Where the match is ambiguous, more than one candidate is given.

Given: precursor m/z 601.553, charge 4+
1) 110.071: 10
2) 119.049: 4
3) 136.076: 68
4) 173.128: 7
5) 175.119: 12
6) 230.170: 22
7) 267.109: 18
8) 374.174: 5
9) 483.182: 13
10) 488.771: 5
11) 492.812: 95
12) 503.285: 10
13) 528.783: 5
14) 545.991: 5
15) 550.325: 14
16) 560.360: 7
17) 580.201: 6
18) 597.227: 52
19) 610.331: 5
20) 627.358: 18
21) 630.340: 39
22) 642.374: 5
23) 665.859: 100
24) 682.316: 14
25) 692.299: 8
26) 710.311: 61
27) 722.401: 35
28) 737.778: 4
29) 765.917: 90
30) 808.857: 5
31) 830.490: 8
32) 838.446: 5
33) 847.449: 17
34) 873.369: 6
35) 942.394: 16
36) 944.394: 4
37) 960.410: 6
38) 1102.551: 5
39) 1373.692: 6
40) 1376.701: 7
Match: HESENLYSIAC[Carbamidomethyl]DK[TMT6plex]PQQVR
Probability correct: 0.99
PTMs: carbamidomethylation on C11 and a TMT 6/10/11-plex tag on K13
Theoretical neutral mass: 2402.1851 Da
Share of listed intensity explained: 89%
Observed mass: 2402.183 Da
Peak labels: y1 at 175.119 | y5 at 627.358 | y6(2+) at 492.812 | y7(2+) at 550.325 | y8(2+) at 630.340 | y9(2+) at 665.859 | y10(2+) at 722.401 | y11(2+) at 765.917 | y12(2+) at 847.449 | b2 at 267.109 | b4 at 483.182 | b5 at 597.227 | b6 at 710.311 | b7 at 873.369 | b8 at 960.410 | y5-NH3 at 610.331 | y12-H2O(2+) at 838.446 | b5-NH3 at 580.201 | b6-H2O at 692.299 | b8-H2O at 942.394 | a6 at 682.316 | immonium H at 110.071 | immonium Y at 136.076 | whole tag at 230.170

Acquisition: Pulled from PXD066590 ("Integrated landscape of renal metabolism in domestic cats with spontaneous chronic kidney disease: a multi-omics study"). The specimen is from Felis catus. Conditions of this sample: material: kidney medulla. Digestion protease: trypsin. Recorded on Orbitrap Fusion Lumos.